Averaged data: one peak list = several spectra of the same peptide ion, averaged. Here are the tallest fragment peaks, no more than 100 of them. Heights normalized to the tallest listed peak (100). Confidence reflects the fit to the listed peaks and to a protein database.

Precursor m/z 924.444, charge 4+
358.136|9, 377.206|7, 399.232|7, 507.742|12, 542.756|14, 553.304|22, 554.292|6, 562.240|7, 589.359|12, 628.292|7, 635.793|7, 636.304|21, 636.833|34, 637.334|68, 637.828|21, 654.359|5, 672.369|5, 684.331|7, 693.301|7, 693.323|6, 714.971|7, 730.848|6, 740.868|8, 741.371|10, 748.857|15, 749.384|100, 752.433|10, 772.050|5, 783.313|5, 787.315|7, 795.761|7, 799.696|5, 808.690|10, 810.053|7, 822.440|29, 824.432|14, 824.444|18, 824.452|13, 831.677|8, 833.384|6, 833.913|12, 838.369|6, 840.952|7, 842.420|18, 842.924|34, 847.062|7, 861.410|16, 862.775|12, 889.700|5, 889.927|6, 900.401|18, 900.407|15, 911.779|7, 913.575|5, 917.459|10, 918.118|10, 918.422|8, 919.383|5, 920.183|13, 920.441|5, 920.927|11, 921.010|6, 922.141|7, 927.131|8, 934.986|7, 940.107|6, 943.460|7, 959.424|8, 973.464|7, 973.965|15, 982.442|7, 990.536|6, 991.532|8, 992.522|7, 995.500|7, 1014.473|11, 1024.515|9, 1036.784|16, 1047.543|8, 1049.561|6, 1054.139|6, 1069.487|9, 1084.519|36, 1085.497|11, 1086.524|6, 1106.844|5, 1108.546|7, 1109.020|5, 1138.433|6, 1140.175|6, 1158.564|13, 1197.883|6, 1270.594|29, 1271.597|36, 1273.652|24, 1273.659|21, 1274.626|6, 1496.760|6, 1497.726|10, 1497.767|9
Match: DNQVVHLHPSNC(cam)MDHKPEWVIYNEYVLTTR - 90%
Monoisotopic mass: 3693.7457 Da | Share of listed intensity explained: 9% | Residues whose order the peaks leave open: D1-Q3, V4-H6, L7-H8, P9-D14, H15-V20, N23-E24, V26-L27, T28-R30
What each peak is:
ion	m/z
y3+	377.206
y5+	589.359
y6+	752.433
y8+	995.500
y9+	1158.564
y16++	1024.515
b3+	358.136
b6+	693.323
b8+	943.460
b20+++	808.690
b27+++	1106.844
precursor-NH3++++	920.183
precursor-NH3++++ iso1	920.441

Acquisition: Biological source: Zea mays. Note that fragmentation was by CID.